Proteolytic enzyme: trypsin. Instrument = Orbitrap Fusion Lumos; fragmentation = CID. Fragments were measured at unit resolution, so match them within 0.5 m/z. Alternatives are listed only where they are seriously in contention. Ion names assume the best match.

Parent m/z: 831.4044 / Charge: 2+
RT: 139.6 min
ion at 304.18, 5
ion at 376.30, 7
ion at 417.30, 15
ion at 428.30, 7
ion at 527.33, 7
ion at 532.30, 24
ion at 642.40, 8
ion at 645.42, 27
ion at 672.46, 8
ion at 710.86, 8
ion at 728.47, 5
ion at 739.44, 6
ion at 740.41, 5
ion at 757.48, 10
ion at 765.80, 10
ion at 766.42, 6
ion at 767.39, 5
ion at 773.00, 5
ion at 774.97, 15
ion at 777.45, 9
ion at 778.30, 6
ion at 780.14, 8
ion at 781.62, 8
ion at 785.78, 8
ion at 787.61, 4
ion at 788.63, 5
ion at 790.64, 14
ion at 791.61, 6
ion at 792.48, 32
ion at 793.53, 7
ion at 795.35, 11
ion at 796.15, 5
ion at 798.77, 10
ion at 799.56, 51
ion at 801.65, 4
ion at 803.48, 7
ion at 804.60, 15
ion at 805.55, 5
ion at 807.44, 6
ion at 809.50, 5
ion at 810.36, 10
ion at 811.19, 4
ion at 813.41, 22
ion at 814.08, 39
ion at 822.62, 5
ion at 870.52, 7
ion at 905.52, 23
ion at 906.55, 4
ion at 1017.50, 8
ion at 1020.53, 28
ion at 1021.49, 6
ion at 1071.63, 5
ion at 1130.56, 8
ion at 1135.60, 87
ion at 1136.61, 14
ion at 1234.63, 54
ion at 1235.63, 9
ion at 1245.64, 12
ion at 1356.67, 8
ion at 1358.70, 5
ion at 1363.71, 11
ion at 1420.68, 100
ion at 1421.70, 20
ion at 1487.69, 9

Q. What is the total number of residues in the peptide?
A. Number of residues: 14.

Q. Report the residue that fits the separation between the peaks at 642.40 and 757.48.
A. The observed gap, 115.08, agrees with the residue mass of aspartate (D), 115.03.

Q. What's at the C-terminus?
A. Arginine (R)

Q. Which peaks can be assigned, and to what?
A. 304.18 y2 +ER, 417.30 y3 +L, 532.30 y4 +D, 645.42 y5 +L, 792.48 y6 +M[+15.9949], 905.52 y7 +L, 1020.53 y8 +D, 1135.60 y9 +D, 1234.63 y10 +V, 1363.71 y11 +E, 1420.68 y12 +G, 710.86 y12^2, 774.97 y13^2 +Q, 428.30 b4, 527.33 b5 +V, 642.40 b6 +D, 757.48 b7 +D, 870.52 b8 +L, 1017.50 b9 +M[+15.9949], 1130.56 b10 +L, 1245.64 b11 +D, 1358.70 b12 +L, 1487.69 b13 +E, 739.44 b7-H2O, 822.62 p-H2O^2, 793.53 y6+i, 906.55 y7+i, 1021.49 y8+i, 1136.61 y9+i, 1235.63 y10+i, 1421.70 y12+i

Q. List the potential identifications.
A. LQGEVDDLM[+15.9949]LDLER
Match confidence: 99%

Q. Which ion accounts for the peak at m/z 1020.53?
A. The ion y8 accounts for m/z 1020.53: the last 8 residues (DLMLDLER), charge 1+.

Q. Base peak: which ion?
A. m/z 1420.68 is due to y12, that is, the last 12 residues (GEVDDLMLDLER), charge 1+.

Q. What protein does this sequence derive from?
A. Myosin, heavy polypeptide 13, skeletal muscle (Myh13, B1AR69), residues 1425 to 1438.